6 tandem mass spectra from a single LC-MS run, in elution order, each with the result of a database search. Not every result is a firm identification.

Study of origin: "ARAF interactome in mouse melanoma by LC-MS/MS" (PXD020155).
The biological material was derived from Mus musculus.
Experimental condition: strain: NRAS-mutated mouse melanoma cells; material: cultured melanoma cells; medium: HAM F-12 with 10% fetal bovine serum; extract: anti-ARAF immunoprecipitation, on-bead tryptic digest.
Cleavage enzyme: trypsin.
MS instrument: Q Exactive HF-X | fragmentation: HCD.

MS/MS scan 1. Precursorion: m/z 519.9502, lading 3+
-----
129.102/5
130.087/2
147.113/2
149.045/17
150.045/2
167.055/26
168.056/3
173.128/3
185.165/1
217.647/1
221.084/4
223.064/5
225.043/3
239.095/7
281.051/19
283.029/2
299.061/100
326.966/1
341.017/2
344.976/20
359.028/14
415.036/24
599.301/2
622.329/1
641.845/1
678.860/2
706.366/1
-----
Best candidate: NRDLGREIENLTK (60%)
Interpreted peaks: 129.102 y1-H2O, 599.301 b10 2+, 147.113 y1, 130.087 y1-NH3, 706.366 b12 2+

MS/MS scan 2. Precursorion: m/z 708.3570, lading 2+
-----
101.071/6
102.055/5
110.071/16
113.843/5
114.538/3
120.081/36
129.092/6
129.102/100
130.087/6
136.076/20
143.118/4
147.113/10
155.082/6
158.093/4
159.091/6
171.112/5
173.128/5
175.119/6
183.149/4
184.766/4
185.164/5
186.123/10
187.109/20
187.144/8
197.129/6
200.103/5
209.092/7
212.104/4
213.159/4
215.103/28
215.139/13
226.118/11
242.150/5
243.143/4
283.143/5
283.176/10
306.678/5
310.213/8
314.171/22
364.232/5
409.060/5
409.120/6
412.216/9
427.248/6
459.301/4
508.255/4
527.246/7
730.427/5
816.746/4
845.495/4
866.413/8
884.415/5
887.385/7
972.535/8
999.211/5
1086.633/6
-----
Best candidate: unassigned

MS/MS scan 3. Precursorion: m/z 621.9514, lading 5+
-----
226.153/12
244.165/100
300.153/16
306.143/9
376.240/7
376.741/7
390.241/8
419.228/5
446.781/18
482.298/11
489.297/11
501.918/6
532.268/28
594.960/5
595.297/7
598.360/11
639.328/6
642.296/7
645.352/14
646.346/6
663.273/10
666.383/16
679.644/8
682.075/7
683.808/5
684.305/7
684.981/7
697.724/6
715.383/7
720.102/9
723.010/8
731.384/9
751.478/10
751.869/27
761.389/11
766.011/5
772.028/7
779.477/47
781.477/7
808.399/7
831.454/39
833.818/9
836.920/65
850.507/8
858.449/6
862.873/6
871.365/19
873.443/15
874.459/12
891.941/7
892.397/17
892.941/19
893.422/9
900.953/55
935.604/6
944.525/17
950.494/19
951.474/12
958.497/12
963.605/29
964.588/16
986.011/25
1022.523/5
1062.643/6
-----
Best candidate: LLREPGLLAVQGLPEGLAFRRPAEYDPK (90%)
Intensity explained: 33% | Residues whose order the peaks leave open: L1-G6, G12-L13, P14-D26, P27-K28
Interpreted peaks: 244.165 y2, 779.477 b7, 963.605 b9, 446.781 b8 2+, 666.383 b6, 300.153 internal EGL, 873.443 y15 2+, 226.153 y2-H2O, 958.497 y17 2+, 482.298 b9 2+, 751.478 a7, 390.241 b7 2+, 639.328 y17 3+, 1062.643 b10, 1022.523 y18 2+

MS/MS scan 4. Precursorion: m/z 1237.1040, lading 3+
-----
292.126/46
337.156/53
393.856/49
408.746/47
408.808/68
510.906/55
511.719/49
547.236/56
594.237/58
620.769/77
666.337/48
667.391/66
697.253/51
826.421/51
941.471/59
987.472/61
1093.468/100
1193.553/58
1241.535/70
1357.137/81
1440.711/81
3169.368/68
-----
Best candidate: no reliable match

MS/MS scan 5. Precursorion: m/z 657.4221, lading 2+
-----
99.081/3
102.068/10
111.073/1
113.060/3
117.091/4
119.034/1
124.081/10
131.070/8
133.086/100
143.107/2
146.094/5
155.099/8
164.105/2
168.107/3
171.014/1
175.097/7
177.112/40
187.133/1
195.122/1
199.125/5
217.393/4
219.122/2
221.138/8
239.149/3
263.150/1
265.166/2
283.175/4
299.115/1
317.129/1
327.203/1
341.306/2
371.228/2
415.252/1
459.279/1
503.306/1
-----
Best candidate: no peptide assigned

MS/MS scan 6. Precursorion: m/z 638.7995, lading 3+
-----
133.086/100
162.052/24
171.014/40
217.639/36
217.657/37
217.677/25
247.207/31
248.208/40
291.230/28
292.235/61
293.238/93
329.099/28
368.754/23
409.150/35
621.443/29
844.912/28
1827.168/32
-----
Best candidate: no confident match